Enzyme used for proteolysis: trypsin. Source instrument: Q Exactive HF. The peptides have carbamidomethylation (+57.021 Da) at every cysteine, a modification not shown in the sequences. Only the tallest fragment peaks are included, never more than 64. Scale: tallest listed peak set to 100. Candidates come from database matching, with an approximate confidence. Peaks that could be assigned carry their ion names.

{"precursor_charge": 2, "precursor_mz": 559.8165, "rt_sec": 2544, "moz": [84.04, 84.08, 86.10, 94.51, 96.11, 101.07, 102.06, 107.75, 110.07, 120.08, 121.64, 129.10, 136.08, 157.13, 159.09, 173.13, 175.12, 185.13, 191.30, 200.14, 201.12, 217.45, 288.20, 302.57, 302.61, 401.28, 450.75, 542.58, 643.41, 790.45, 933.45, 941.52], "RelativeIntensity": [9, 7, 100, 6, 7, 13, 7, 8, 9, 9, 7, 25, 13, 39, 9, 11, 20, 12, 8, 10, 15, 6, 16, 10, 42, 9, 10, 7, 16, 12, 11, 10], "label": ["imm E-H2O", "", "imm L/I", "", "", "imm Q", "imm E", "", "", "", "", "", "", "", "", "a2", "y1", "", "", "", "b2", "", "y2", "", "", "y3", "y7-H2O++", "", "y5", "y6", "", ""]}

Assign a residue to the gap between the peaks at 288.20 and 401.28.
The interval measures 113.08 and matches leucine or isoleucine (L/I), residue mass 113.08.

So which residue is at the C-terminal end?
Arginine, R.

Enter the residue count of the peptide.
It has 9 residues.

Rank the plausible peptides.
LSQM[Oxidation]ELILR
Confidence: 99%

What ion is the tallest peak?
Ion: imm L/I. m/z: 86.10. Corresponds to the immonium ion of leucine or isoleucine.

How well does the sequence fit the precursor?
The calculated m/z is 559.8155, so the error is +1.7 ppm.

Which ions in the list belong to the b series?
b2.